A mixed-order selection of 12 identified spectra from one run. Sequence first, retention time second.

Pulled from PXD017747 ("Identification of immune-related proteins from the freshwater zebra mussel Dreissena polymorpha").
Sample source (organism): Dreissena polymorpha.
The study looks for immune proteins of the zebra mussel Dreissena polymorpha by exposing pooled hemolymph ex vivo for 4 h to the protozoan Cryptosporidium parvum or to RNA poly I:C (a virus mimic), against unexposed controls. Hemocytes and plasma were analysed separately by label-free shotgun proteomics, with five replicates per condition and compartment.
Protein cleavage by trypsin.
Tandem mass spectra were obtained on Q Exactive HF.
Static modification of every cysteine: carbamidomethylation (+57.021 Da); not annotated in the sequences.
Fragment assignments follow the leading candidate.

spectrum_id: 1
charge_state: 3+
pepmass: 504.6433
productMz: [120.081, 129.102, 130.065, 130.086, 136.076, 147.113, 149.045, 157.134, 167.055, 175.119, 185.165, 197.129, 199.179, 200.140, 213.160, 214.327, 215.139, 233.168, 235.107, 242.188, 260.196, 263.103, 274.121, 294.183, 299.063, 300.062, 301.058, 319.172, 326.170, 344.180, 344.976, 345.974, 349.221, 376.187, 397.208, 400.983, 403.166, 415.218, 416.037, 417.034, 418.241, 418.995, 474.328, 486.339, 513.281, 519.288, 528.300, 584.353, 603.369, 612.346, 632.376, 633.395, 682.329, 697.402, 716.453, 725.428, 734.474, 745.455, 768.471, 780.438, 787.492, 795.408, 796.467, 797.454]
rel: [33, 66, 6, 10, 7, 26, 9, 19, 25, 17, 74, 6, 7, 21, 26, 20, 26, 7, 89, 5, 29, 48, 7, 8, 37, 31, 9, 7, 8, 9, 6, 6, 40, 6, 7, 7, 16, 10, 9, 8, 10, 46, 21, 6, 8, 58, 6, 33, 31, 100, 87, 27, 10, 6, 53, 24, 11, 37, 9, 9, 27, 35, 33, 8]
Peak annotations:
147.11,y1 +K
260.20,y2 +L
474.33,y4 +TL
603.37,y5 +E
716.45,y6 +L
787.49,y7 +A
213.16,b2 +VI
612.35,b5 +RNE
725.43,b6 +L
796.47,b7 +A
129.10,y1-H2O
130.09,y1-NH3
242.19,y2-H2O
185.17,a2
584.35,a5
768.47,a7
326.17,int(LET-H2O)
344.18,int(LET)
415.22,int(ALET)
513.28,int(IRNE)
Best match: VIRNELALETLLK
Match confidence: confident
Elution time: 69.0 minutes

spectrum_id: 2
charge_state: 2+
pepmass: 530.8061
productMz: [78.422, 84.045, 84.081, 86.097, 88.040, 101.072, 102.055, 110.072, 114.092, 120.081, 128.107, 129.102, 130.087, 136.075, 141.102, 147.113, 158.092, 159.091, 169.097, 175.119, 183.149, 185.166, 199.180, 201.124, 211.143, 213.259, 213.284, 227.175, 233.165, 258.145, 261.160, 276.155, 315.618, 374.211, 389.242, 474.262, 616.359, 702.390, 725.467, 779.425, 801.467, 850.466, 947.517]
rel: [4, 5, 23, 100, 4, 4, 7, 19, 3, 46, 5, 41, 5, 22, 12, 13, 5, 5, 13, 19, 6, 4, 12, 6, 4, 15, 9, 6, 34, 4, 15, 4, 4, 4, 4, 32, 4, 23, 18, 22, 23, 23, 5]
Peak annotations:
147.11,y1 +K
276.16,y2 +E
389.24,y3 +L
616.36,y5 +NI
779.43,y6 +Y
850.47,y7 +A
947.52,y8 +P
474.26,y8^2
211.14,b2 +LP
129.10,y1-H2O
130.09,y1-NH3
258.15,y2-H2O
183.15,a2
84.05,E-H2O immonium
84.08,K-NH3 immonium
86.10,L/I immonium
102.06,E immonium
136.08,Y immonium
Best match: LPAYNILEK
Match confidence: confident
Elution time: 59.5 minutes

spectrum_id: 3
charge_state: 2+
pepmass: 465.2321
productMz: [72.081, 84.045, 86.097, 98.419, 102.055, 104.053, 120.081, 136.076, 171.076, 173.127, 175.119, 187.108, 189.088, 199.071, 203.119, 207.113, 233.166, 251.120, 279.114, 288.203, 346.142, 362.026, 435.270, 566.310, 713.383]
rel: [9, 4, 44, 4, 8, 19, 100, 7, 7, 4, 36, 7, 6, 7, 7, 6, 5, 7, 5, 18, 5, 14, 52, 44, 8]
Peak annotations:
175.12,y1 +R
288.20,y2 +I
435.27,y3 +F
566.31,y4 +M
713.38,y5 +F
199.07,b2-H2O
346.14,b3-H2O
102.06,a1
189.09,a2
251.12,int(FM-CO)
279.11,int(FM)
84.05,E-H2O immonium
86.10,L/I immonium
104.05,M immonium
120.08,F immonium
Best match: ESFMFIR
Match confidence: confident
Elution time: 68.3 minutes

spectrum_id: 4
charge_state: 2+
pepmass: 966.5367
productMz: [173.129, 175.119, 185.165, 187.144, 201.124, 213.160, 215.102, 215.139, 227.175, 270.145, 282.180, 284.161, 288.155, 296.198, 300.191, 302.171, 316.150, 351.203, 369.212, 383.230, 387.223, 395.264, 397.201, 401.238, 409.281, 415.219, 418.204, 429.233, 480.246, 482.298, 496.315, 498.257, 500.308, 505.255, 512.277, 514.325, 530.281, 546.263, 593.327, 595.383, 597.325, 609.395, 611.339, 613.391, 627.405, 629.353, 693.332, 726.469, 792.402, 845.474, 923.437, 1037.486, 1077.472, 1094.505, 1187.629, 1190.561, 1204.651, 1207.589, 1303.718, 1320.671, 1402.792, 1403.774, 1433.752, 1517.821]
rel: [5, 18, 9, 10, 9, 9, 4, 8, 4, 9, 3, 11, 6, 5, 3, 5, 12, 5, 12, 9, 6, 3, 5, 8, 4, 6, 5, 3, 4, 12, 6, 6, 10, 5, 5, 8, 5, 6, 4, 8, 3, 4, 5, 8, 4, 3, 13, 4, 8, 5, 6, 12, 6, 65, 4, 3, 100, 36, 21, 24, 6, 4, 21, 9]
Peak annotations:
175.12,y1 +R
505.26,y4 +GCL
845.47,y7 +NLI
1204.65,y10 +PYV
1303.72,y11 +V
1402.79,y12 +V
1517.82,y13 +D
215.14,b2 +TL
302.17,b3 +S
530.28,b5 +ID
629.35,b6 +V
1187.63,y10-NH3
284.16,b3-H2O
512.28,b5-H2O
611.34,b6-H2O
187.14,a2
296.20,int(VVP)
316.15,int(SID)
415.22,int(SIDV)
429.23,int(LSID)
Best match: TLSIDVVPYVNLIGCLR
Match confidence: confident
Elution time: 89.1 minutes

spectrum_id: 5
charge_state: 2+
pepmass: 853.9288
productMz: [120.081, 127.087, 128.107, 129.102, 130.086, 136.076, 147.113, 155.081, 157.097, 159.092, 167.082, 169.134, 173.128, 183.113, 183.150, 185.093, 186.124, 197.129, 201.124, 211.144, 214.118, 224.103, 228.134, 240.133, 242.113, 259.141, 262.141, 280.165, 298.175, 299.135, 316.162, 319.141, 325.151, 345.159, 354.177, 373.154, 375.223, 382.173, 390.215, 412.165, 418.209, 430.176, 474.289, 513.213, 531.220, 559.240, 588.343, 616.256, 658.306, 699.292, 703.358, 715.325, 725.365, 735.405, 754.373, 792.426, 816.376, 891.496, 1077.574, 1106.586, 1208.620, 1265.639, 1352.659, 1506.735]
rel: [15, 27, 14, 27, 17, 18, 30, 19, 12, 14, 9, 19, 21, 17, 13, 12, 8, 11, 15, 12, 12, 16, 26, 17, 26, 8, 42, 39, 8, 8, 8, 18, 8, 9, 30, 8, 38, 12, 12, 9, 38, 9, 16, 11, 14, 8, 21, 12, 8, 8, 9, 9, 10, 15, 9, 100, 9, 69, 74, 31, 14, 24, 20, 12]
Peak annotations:
147.11,y1 +K
262.14,y2 +D
375.22,y3 +I
474.29,y4 +V
588.34,y5 +N
735.41,y6 +F
792.43,y7 +G
891.50,y8 +V
1077.57,y9 +W
1208.62,y10 +M
1265.64,y11 +G
1352.66,y12 +S
725.37,y13^2 +P
1506.74,y14 +G
201.12,b2 +VT
816.38,b8
129.10,y1-H2O
130.09,y1-NH3
183.11,b2-H2O
240.13,b3-H2O
173.13,a2
127.09,int(GP-CO)
155.08,int(GP)
157.10,int(VG)
167.08,int(PS-H2O)
185.09,int(PS)
186.12,int(NV-CO)
214.12,int(NV)
224.10,int(GPS-H2O)
242.11,int(GPS)
299.14,int(GPSG)
319.14,int(GFN)
373.15,int(PSGM)
418.21,int(VGFN)
658.31,int(PSGMWV)
120.08,F immonium
159.09,W immonium
Best match: VTGPSGMWVGFNVIDK
Match confidence: confident
Elution time: 80.1 minutes

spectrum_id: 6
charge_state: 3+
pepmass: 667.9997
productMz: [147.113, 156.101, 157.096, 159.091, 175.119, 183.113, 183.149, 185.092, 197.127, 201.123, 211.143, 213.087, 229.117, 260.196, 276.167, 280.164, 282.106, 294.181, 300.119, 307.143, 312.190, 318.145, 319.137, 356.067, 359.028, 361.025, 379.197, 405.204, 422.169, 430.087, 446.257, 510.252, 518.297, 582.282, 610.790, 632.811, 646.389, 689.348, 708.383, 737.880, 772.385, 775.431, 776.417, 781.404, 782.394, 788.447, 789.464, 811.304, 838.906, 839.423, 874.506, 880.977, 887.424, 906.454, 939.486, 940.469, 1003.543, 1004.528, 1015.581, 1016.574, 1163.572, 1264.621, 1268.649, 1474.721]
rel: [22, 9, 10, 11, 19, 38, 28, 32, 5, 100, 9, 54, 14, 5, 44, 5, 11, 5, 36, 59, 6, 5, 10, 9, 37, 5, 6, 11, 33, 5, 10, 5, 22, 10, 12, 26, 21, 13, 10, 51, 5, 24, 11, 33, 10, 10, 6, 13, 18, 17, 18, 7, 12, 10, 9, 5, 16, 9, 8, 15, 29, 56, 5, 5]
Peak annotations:
175.12,y1 +R
276.17,y2 +T
405.20,y3 +E
518.30,y4 +L
646.39,y5 +K
775.43,y6 +E
874.51,y7 +V
1003.54,y8 +E
1163.57,y9 +C
582.28,y9^2
1264.62,y10 +T
632.81,y10^2
689.35,y11^2 +I
737.88,y12^2 +P
781.40,y13^2 +S
838.91,y14^2 +D
887.42,y15^2 +P
229.12,b2 +EV
839.42,b8
772.39,y13-H2O^2
201.12,a2
157.10,int(SP-CO)
183.15,int(PI-CO)
185.09,int(SP)
197.13,int(VP)
211.14,int(PI)
213.09,int(PD)
282.11,int(PDS-H2O)
294.18,int(PIT-H2O)
300.12,int(PDS)
312.19,int(PIT)
510.25,int(PDSPI)
Best match: EVPDSPITCEVEKLETR
Match confidence: confident
Elution time: 70.7 minutes

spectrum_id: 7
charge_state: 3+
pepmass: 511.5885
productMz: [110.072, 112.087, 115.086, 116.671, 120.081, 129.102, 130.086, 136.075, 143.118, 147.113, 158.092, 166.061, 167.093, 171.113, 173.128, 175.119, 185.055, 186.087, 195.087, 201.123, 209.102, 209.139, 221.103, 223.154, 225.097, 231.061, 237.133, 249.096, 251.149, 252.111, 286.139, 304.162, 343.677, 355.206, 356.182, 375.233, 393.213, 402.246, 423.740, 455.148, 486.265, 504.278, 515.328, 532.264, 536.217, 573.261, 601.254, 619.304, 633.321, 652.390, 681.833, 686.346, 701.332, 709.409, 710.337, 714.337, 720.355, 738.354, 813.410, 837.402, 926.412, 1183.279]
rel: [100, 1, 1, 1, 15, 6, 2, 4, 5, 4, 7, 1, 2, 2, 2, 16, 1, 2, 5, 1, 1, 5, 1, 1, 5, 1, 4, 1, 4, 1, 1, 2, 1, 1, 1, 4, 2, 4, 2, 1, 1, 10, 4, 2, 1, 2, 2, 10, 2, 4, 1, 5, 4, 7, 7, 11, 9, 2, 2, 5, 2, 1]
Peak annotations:
175.12,y1 +R
375.23,y3 +SL
504.28,y4 +E
619.30,y5 +D
720.36,y6 +T
681.83,y11^2
710.34,y12^2 +G
171.11,b2 +LG
714.34,b6
813.41,b7 +V
158.09,y1-NH3
486.27,y4-H2O
701.33,y12-H2O^2
143.12,a2
686.35,a6
112.09,R-NH3 immonium
Best match: LGEREEVTDESLR
Match confidence: confident
Elution time: 34.6 minutes

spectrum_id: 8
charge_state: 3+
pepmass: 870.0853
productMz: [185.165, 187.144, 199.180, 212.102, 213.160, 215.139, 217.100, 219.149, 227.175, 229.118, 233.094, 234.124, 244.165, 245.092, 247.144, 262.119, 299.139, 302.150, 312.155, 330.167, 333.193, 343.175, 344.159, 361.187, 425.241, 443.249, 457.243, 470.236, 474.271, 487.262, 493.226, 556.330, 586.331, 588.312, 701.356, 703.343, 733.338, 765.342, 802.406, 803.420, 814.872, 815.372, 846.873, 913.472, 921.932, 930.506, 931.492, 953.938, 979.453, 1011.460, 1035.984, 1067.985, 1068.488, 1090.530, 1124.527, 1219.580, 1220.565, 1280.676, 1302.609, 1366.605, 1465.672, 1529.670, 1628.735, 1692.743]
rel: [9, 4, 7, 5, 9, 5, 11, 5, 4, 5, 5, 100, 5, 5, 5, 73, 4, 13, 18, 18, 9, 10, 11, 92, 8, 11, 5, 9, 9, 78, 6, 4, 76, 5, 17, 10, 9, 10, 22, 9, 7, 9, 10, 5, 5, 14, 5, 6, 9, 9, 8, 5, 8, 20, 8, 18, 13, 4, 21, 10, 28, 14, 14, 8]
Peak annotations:
487.26,y4
586.33,y5 +V
701.36,y6 +D
802.41,y7 +T
930.51,y8 +K
1090.53,y9 +C
1219.58,y10 +E
1366.61,y11 +M[Oxidation]
1529.67,y12 +Y
765.34,y12^2
1692.74,y13 +Y
846.87,y13^2
953.94,y15^2 +TL
1011.46,y16^2 +D
1067.99,y17^2 +L
1124.53,y18^2 +L
262.12,b2 +NF
361.19,b3 +V
474.27,b4 +L
803.42,b7 +LDT
470.24,y4-NH3
913.47,y8-NH3
1302.61,y11-CH4SO
1465.67,y12-CH4SO
733.34,y12-CH4SO^2
1628.74,y13-CH4SO
814.87,y13-CH4SO^2
921.93,y15-CH4SO^2
979.45,y16-CH4SO^2
245.09,b2-NH3
343.18,b3-H2O
344.16,b3-NH3
457.24,b4-NH3
234.12,a2
333.19,a3
185.17,int(VL-CO)
187.14,int(TL-CO)
199.18,int(LL-CO)
212.10,int(PN)
213.16,int(VL)
215.14,int(TL)
219.15,int(FV-CO)
227.18,int(LL)
229.12,int(LD)
247.14,int(FV)
312.16,int(DVP)
330.17,int(LDT)
443.25,int(LLDT)
493.23,int(DTLY)
815.37,y13-CH4SO^2+i
1068.49,y17^2+i
Best match: NFVLLDTLYYM[Oxidation]ECKTDVPNTR
Match confidence: confident
Elution time: 78.4 minutes

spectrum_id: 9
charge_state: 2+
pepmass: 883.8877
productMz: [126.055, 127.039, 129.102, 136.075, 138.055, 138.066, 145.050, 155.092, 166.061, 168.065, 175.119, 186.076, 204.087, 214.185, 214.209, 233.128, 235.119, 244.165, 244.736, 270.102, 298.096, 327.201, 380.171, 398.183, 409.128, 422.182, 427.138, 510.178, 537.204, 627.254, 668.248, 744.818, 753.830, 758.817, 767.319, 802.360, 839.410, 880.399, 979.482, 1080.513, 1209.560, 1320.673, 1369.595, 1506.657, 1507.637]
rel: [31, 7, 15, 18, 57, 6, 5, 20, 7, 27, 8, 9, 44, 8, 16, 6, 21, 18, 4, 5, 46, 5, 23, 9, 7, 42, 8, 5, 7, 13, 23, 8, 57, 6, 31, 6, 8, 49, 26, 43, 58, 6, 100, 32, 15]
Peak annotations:
175.12,y1 +R
422.18,y3 +CS
537.20,y4 +D
668.25,y5 +M
767.32,y6 +V
880.40,y7 +L
979.48,y8 +V
1080.51,y9 +T
1209.56,y10 +E
1369.60,y11 +C
1506.66,y12 +H
753.83,y12^2
802.36,y13^2 +P
398.18,b3 +YPH
744.82,y12-H2O^2
380.17,b3-H2O
233.13,a2
235.12,int(PH)
270.10,int(HC-CO)
298.10,int(HC)
409.13,int(HCE-H2O)
427.14,int(HCE)
136.08,Y immonium
Best match: YPHCETVLVMDCSR
Match confidence: confident
Elution time: 47.7 minutes

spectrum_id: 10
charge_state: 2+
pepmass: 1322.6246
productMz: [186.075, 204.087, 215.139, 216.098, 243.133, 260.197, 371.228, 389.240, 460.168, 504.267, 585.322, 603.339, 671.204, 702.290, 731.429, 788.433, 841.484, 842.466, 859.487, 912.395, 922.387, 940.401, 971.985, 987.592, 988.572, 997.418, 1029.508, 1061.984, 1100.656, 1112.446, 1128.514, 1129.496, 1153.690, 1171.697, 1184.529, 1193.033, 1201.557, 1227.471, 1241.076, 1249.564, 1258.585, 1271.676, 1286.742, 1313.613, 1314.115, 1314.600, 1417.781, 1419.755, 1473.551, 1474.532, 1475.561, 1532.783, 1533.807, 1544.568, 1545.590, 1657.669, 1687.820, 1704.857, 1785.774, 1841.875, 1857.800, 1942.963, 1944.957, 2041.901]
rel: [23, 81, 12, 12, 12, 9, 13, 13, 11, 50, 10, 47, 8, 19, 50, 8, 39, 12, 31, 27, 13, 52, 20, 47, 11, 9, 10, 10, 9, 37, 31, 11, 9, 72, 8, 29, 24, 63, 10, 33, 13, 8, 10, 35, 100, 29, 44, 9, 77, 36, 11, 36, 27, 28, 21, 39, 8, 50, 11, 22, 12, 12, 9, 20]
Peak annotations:
260.20,y2 +LK
389.24,y3 +E
504.27,y4 +D
603.34,y5 +V
731.43,y6 +K
859.49,y7 +Q
987.59,y8 +K
1100.66,y9 +L
1171.70,y10 +A
1286.74,y11 +D
1417.78,y12 +M
1532.78,y13 +D
1704.86,y15 +GD
1841.88,y16 +H
1942.96,y17 +T
971.99,y17^2
1029.51,y18^2 +D
1201.56,y21^2 +SQE
243.13,b2 +LE
702.29,b6
940.40,b8 +TH
997.42,b9 +G
1112.45,b10 +D
1227.47,b11 +D
1473.55,b13 +MD
1544.57,b14 +A
1657.67,b15 +L
1785.77,b16 +K
2041.90,b18 +QK
1128.51,b20^2 +VD
1193.03,b21^2 +E
1249.56,b22^2 +L
371.23,y3-H2O
585.32,y5-H2O
841.48,y7-H2O
842.47,y7-NH3
1153.69,y10-H2O
1687.82,y15-NH3
922.39,b8-H2O
1061.98,b19-H2O^2
1184.53,b21-NH3^2
1241.08,b22-NH3^2
215.14,a2
1313.61,precursor-H2O^2
1314.12,precursor-NH3^2
216.10,int(SQ)
460.17,int(SQED)
Best match: LESQEDTHGDDMDALKQKVDELK
Match confidence: confident
Elution time: 53.2 minutes

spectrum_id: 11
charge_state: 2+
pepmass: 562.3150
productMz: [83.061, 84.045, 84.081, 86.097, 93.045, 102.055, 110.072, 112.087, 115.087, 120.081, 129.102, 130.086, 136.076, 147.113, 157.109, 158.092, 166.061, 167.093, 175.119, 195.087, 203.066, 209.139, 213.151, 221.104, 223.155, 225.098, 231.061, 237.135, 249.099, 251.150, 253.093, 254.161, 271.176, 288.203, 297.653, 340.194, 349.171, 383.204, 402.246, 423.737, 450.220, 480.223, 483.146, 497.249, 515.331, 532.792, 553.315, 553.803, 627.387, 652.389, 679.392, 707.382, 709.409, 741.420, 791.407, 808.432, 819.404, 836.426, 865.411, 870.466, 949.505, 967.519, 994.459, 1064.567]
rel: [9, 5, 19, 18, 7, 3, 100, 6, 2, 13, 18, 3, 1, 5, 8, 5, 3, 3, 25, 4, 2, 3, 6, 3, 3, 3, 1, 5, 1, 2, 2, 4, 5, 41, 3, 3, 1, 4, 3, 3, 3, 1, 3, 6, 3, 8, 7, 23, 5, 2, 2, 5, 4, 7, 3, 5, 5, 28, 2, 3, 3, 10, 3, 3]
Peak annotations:
175.12,y1 +R
288.20,y2 +I
627.39,y5 +PIE
741.42,y6 +N
870.47,y7 +E
967.52,y8 +P
254.16,b2 +RP
383.20,b3 +E
497.25,b4 +N
297.65,b5^2 +P
707.38,b6 +I
836.43,b7 +E
949.51,b8 +I
157.11,y1-H2O
158.09,y1-NH3
271.18,y2-NH3
237.14,b2-NH3
480.22,b4-NH3
819.40,b7-NH3
679.39,a6
808.43,a7
553.32,precursor-H2O^2
553.80,precursor-NH3^2
84.05,E-H2O immonium
86.10,L/I immonium
102.06,E immonium
112.09,R-NH3 immonium
Best match: RPENPIEIR
Match confidence: confident
Elution time: 32.5 minutes

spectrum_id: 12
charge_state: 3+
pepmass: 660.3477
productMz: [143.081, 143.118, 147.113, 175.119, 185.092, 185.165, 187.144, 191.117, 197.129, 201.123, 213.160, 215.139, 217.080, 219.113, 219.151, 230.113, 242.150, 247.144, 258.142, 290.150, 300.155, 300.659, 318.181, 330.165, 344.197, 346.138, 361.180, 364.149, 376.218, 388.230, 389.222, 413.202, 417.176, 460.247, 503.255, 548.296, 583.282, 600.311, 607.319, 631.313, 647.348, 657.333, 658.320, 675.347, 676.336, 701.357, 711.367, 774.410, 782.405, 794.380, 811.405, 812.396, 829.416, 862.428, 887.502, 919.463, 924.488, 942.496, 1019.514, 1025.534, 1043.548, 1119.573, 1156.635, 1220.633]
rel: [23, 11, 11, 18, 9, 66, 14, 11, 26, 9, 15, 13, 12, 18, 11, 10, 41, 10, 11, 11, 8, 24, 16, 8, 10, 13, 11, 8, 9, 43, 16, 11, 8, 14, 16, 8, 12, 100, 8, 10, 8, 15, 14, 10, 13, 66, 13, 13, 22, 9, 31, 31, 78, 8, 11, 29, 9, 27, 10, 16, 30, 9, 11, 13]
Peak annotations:
175.12,y1 +R
388.23,y3 +NV
503.26,y4 +D
600.31,y5 +P
300.66,y5^2
701.36,y6 +T
829.42,y7 +Q
942.50,y8 +I
1043.55,y9 +T
1156.64,y10 +I
143.08,b2 +AA
242.15,b3 +V
389.22,b4 +F
607.32,b6 +AF
583.28,y5-NH3
811.41,y7-H2O
812.40,y7-NH3
924.49,y8-H2O
1025.53,y9-H2O
1019.51,b10-H2O
187.14,int(IT-CO)
191.12,int(FA-CO)
197.13,int(IT-H2O)
215.14,int(IT)
217.08,int(SE)
219.11,int(FA)
219.15,int(VF-CO)
230.11,int(QT)
247.14,int(VF)
318.18,int(AVF)
330.17,int(SEI)
346.14,int(FSE-H2O)
364.15,int(FSE)
Best match: AAVFAFSEITIQTPDNVR
Match confidence: confident
Elution time: 80.7 minutes